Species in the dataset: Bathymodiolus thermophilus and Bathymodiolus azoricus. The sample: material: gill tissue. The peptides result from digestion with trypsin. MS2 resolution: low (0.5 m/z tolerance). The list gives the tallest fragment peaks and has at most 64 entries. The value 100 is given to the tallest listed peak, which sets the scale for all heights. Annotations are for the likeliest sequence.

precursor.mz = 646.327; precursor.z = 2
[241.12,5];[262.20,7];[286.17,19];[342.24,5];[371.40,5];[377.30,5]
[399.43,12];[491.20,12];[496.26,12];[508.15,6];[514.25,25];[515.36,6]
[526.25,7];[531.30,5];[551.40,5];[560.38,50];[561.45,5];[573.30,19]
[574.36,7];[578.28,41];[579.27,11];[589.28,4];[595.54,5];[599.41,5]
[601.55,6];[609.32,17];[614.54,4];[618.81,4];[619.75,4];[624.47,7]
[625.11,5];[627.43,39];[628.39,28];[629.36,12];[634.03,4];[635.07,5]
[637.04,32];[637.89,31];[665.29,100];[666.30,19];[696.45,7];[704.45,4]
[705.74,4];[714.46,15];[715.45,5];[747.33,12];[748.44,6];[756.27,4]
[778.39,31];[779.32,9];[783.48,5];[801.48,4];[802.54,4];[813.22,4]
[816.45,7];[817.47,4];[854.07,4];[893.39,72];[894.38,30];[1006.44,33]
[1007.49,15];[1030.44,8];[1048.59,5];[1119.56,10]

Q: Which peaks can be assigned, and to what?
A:
y2	262.20
b3	286.17
y3	377.30
b4	399.43
y4	491.20
b5-H2O	496.26
b5	514.25
b5 isotope	515.36
y10++	560.38
y5	578.28
y5 isotope	579.27
a6	599.41
b6-H2O	609.32
b6	627.43
parent-H2O++	637.04
y6	665.29
y6 isotope	666.30
b7-H2O	696.45
b7	714.46
b7 isotope	715.45
y7	778.39
y7 isotope	779.32
b8-H2O	783.48
b8	801.48
y8	893.39
y8 isotope	894.38
y9	1006.44
y9 isotope	1007.49
b10	1030.44
y10	1119.56

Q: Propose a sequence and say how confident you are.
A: {"TALLDISSNDSR": "99%"}

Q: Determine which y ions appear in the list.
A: y2, y3, y4, y5, y6, y7, y8, y9 and y10.

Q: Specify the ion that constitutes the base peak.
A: At m/z 665.29: y6, corresponding to the last 6 residues (SSNDSR), charge 1+.

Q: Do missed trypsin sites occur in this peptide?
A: No site was missed.